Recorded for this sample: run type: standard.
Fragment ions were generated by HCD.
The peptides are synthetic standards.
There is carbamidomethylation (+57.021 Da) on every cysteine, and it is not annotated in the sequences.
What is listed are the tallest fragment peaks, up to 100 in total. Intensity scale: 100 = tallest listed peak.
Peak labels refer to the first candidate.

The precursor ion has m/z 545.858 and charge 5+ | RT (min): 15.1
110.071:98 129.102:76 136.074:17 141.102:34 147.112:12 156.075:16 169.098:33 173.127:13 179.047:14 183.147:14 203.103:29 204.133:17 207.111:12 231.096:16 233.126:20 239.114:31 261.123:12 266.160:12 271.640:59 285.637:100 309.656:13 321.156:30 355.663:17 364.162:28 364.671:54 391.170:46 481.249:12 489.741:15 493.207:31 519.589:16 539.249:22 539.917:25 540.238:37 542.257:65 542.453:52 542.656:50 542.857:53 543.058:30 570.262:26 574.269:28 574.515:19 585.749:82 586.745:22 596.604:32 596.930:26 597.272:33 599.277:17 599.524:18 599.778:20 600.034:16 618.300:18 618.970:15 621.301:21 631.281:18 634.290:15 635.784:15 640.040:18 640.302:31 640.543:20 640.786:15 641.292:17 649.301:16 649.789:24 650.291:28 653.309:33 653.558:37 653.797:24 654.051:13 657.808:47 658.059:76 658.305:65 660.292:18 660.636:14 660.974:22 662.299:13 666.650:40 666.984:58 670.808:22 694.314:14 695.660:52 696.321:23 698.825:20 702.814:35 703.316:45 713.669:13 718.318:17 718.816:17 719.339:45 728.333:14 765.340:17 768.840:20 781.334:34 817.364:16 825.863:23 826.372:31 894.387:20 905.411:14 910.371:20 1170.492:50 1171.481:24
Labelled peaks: 147.112 = y1, 204.133 = y2, 364.162 = y3, 493.207 = y4, 621.301 = y5, 781.334 = y6, 391.170 = y6++, 910.371 = y7, 1170.492 = y9, 585.749 = y9++, 649.789 = y10++, 718.318 = y11++, 768.840 = y12++, 825.863 = y13++, 894.387 = y14++, 596.604 = y14+++, 634.290 = y15+++, 666.650 = y16+++, 695.660 = y17+++, 719.339 = y18+++, 169.098 = b2, 570.262 = b5, 285.637 = b5++, 641.292 = b6, 321.156 = b6++, 728.333 = b7, 364.671 = b7++, 129.102 = y1-H2O, 640.786 = y10-H2O++, 817.364 = y13-NH3++, 355.663 = b7-H2O++, 141.102 = a2, 542.257 = prec-H2O^5, 542.453 = prec-NH3^5, 233.126 = internal PY-CO, 239.114 = internal TH, 261.123 = internal PY, 266.160 = internal HK, 481.249 = internal NTHK, 110.071 = imm. H, 136.074 = imm. Y, 542.656 = prec-NH3^5 M+1, 542.857 = prec-NH3^5 M+2, 543.058 = prec-NH3^5 M+3, 650.291 = y10++ M+1, 666.984 = y16+++ M+1, 718.816 = y11++ M+1, 826.372 = y13++ M+1
First choice: PAYTHASPIHNTHKPYECKECGK
Assignment confidence: 99%
Other candidates: none
PTMs: only the fixed ones
Calculated mass: 2724.2537 Da
Matched intensity: 57%